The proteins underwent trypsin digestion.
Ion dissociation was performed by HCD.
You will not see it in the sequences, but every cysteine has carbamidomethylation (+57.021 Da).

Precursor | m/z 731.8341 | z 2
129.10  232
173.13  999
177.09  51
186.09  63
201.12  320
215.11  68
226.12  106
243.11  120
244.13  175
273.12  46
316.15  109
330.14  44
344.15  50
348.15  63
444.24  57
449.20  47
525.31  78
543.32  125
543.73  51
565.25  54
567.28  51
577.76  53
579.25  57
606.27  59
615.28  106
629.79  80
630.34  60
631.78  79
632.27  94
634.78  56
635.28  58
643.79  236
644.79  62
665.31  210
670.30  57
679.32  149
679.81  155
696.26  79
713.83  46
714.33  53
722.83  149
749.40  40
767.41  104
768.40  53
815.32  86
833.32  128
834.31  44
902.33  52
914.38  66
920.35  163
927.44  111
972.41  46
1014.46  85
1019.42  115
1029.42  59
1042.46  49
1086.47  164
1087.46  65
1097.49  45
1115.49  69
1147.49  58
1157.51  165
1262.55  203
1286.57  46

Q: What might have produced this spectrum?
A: TVDKVSHCSTGGGAS, probability 0.99

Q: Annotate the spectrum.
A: 177.09 y_2, 348.15 y_5, 449.20 y_6, 696.26 y_8, 833.32 y_9, 920.35 y_10, 1019.42 y_11, 1262.55 y_13, 631.78 y_13²⁺, 201.12 b_2, 316.15 b_3, 444.24 b_4, 543.32 b_5, 630.34 b_6, 767.41 b_7, 927.44 b_8, 1014.46 b_9, 615.28 b_12²⁺, 1286.57 b_13, 643.79 b_13²⁺, 679.32 b_14²⁺, 273.12 y_4-H2O, 330.14 y_5-H2O, 815.32 y_9-H2O, 902.33 y_10-H2O, 565.25 y_12-H2O²⁺, 525.31 b_5-H2O, 749.40 b_7-H2O, 1097.49 b_10-H2O, 577.76 b_11-H2O²⁺, 606.27 b_12-H2O²⁺, 634.78 b_13-H2O²⁺, 635.28 b_13-NH3²⁺, 670.30 b_14-H2O²⁺, 173.13 a_2, 722.83 p-H2O²⁺, 186.09 internal-GGA, 243.11 internal-GGGA, 244.13 internal-DK, 679.81 b_14²⁺ 13C

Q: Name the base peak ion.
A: m/z 173.13 corresponds to a_2, i.e. the first 2 residues (TV), charge 1+, minus CO.

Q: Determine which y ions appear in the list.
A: y2, y5, y6, y8, y9, y10, y11 and y13.

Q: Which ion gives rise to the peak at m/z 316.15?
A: The ion at m/z 316.15 is b_3, corresponding to the first 3 residues (TVD), charge 1+.